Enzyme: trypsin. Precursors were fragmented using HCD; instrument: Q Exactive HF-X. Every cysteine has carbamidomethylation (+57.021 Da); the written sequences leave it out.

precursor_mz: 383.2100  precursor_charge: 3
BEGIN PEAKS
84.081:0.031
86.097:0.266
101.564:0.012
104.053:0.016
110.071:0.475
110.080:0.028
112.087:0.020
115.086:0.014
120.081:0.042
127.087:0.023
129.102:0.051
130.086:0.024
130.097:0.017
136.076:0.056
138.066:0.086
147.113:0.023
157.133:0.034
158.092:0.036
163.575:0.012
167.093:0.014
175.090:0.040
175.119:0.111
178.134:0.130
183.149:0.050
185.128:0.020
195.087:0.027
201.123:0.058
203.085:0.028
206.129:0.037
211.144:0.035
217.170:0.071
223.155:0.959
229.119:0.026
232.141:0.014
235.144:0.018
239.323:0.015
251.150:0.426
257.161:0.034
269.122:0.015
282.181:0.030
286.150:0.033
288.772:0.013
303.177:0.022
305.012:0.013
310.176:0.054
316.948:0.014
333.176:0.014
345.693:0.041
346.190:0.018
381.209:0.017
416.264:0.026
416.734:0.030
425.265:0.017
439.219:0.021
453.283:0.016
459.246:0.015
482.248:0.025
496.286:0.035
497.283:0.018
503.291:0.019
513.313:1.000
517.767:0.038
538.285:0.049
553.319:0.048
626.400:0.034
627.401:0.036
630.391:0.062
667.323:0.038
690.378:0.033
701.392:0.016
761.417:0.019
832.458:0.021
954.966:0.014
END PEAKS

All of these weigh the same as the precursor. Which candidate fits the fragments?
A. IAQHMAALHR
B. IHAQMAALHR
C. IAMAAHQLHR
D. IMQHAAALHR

C, sequence IAMAAHQLHR.

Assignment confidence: very strong
Ion assignments:
m/z 175.119: y(1)
m/z 425.265: y(3)
m/z 553.319: y(4)
m/z 690.378: y(5)
m/z 345.693: y(5)^2+
m/z 761.417: y(6)
m/z 381.209: y(6)^2+
m/z 832.458: y(7)
m/z 416.734: y(7)^2+
m/z 482.248: y(8)^2+
m/z 517.767: y(9)^2+
m/z 185.128: b(2)
m/z 158.092: y(1)-17
m/z 157.133: a(2)
m/z 86.097: imm L/I
m/z 104.053: imm M
m/z 110.071: imm H
m/z 112.087: imm R-17